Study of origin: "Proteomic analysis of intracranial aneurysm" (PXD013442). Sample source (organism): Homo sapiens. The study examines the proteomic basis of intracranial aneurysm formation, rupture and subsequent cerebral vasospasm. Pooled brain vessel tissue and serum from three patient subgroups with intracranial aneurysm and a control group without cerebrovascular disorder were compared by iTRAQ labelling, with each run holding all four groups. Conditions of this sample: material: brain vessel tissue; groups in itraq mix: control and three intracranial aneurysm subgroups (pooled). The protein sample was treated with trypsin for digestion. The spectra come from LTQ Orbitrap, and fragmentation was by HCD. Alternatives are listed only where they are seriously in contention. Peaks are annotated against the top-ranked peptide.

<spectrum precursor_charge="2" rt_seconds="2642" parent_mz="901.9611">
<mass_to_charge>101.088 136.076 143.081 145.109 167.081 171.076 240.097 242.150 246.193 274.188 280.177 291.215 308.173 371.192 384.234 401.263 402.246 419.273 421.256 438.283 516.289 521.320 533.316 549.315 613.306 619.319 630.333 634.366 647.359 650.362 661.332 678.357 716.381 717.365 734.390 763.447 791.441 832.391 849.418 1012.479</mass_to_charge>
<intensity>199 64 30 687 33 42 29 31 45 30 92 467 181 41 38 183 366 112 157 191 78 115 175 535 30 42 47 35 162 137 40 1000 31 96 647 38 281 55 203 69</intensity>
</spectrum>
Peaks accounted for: 291.215 (y1), 419.273 (y2), 533.316 (y3), 647.359 (y4), 734.390 (y5), 849.418 (y6), 1012.479 (y7), 308.173 (b1), 421.256 (b2), 549.315 (b3), 678.357 (b4), 791.441 (b5), 274.188 (y1-NH3), 401.263 (y2-H2O), 402.246 (y2-NH3), 516.289 (y3-NH3), 630.333 (y4-NH3), 716.381 (y5-H2O), 717.365 (y5-NH3), 832.391 (y6-NH3), 661.332 (b4-NH3), 280.177 (a1), 521.320 (a3), 650.362 (a4), 763.447 (a5), 242.150 (internal LQ), 371.192 (internal LQE), 136.076 (imm Y), 145.109 (tag ion)
Putative peptide: (+144.10)-YLQEIYN(+0.98)SNNQK(+144.10)
Confidence in the match: very strong
Competing matches: -
Elemental formula: C74[13C]6H123N19[15N]2O26
Calculated monoisotopic mass: 1801.9090 Da
Mass error: -0.8 ppm
Share of listed intensity explained: 90%
Cleavages seen: 11 of 11
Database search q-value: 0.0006
Taxon: Homo sapiens
Observed mass: 1801.908 Da